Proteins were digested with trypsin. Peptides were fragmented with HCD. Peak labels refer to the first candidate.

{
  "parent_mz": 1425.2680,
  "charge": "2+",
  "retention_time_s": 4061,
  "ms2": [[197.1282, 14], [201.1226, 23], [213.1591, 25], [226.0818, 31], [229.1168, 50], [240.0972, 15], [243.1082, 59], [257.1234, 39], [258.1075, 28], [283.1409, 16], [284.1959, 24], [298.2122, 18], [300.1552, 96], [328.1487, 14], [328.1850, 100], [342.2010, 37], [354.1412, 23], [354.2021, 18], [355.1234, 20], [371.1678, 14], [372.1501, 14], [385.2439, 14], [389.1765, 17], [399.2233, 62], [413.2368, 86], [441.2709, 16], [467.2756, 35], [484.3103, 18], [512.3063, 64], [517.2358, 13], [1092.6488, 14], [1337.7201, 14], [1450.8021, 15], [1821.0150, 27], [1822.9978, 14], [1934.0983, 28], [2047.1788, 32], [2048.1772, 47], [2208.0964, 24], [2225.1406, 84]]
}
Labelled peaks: 389.1765 y3 +NQQ | 517.2358 y4 +Q | 2225.1406 y20 | 213.1591 b2 +VL | 328.1850 b3 +D | 441.2709 b4 +L | 512.3063 b5 +A | 257.1234 y2-H2O | 258.1075 y2-NH3 | 371.1678 y3-H2O | 372.1501 y3-NH3 | 2208.0964 y20-NH3 | 484.3103 a5 | 283.1409 internal PGQ | 298.2122 internal LAI | 300.1552 internal DLA | 342.2010 internal LDL | 413.2368 internal LDLA
Possible identities: {"VLDLAIPVNRPGQIQSFLLSGNQNQQ": 0.45, "VLDLAIPVNRPGQLQSFLLSGNQNQQ": 0.45}
Precursor neutral mass: 2848.521 Da